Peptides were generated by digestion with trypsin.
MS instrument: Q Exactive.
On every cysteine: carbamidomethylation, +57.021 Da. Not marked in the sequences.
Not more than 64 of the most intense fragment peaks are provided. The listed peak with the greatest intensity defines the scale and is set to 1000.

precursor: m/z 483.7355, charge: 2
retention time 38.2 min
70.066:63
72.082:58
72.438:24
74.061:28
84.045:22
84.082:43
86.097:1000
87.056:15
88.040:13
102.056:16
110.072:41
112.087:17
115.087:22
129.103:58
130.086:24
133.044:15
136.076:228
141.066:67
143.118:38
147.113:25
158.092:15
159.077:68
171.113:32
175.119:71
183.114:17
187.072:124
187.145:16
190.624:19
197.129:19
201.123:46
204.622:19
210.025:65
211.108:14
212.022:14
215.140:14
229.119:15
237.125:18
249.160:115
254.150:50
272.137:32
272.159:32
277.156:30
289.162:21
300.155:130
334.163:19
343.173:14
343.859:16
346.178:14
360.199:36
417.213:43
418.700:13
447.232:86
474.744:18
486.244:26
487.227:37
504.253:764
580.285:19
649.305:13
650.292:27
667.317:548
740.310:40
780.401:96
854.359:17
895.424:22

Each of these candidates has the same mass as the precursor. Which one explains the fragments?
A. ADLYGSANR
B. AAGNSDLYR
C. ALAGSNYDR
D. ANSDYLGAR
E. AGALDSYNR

Option A, ADLYGSANR. b and y ions matched: 11 for A, 2 for B, 2 for C, 2 for D and 3 for E.

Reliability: firm
Fragment ions: 175.119 (y1), 289.162 (y2), 360.199 (y3), 447.232 (y4), 504.253 (y5), 667.317 (y6), 334.163 (y6++), 780.401 (y7), 895.424 (y8), 187.072 (b2), 300.155 (b3), 158.092 (y1-NH3), 272.137 (y2-NH3), 343.173 (y3-NH3), 486.244 (y5-H2O), 487.227 (y5-NH3), 649.305 (y6-H2O), 650.292 (y6-NH3), 159.077 (a2), 272.159 (a3), 201.123 (internal DL-CO), 229.119 (internal DL), 249.160 (internal LY-CO), 277.156 (internal LY), 86.097 (Imm-L/I), 87.056 (Imm-N), 88.040 (Imm-D), 112.087 (Imm-R-NH3), 136.076 (Imm-Y)